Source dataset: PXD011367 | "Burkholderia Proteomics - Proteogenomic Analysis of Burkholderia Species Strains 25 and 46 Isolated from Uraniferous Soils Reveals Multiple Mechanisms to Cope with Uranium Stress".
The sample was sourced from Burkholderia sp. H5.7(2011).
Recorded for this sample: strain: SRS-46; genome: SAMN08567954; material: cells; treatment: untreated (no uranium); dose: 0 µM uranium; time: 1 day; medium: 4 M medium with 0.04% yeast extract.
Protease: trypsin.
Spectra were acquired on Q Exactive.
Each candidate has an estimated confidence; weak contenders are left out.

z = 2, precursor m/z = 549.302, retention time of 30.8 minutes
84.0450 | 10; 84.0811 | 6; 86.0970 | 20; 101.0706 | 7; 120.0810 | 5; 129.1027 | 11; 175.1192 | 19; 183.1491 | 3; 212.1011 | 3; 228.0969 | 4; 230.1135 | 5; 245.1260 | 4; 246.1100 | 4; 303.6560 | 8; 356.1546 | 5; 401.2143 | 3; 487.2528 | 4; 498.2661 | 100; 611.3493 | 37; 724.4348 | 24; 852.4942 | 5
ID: SGTQLLPPER
Confidence: 99%
Mods: none | Elemental formula: C47H80N14O16 | Monoisotopic mass: 1096.5877 Da | Intensity explained: 87% | Bond coverage: 6 of 9 | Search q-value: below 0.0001 | Observed mass: 1096.589 Da
Ion assignments: 175.12 y1 +R, 401.21 y3 +PE, 498.27 y4 +P, 611.35 y5 +L, 724.43 y6 +L, 852.49 y7 +Q, 246.11 b3 +SGT, 487.25 b5 +QL, 228.10 b3-H2O, 356.15 b4-H2O, 212.10 TQ-H2O internal, 230.11 TQ internal, 84.05 E-H2O immonium, 86.10 L/I immonium, 101.07 Q immonium